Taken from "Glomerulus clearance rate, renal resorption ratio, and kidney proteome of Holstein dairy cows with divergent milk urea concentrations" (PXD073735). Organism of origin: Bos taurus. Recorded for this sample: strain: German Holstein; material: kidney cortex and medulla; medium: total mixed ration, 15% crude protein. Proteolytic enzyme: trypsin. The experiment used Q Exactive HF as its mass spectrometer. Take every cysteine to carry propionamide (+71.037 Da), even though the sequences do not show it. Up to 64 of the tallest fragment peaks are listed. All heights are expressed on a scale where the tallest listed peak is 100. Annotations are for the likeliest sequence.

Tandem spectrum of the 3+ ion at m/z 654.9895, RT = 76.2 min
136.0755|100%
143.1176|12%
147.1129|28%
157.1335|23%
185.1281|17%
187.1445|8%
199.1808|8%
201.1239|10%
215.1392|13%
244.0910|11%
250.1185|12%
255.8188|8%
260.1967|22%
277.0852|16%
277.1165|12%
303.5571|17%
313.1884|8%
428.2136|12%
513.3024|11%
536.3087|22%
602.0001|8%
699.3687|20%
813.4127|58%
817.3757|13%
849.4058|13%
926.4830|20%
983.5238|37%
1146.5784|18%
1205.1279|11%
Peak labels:
147.1129 → y1 +K
260.1967 → y2 +I
536.3087 → y4 +FE
699.3687 → y5 +Y
813.4127 → y6 +N
983.5238 → y8 +GI
1146.5784 → y9 +Y
185.1281 → b2 +IA
313.1884 → b3 +Q
428.2136 → b4 +D
817.3757 → b7 +LEM(ox)
157.1335 → a2
244.0910 → internal QD
277.0852 → internal EM(ox)
277.1165 → internal FE
136.0755 → Y immonium
Top candidate: IAQDLEM(ox)YGINYFEIK
Posterior probability: 99%
Mods: oxidation on M7
Molecular formula: C90H135N19O28S
Theoretical neutral mass: 1961.9445 Da
Error: +1.1 ppm
Intensity explained: 74%
Cleavages seen: 10 of 15
Observed mass: 1961.947 Da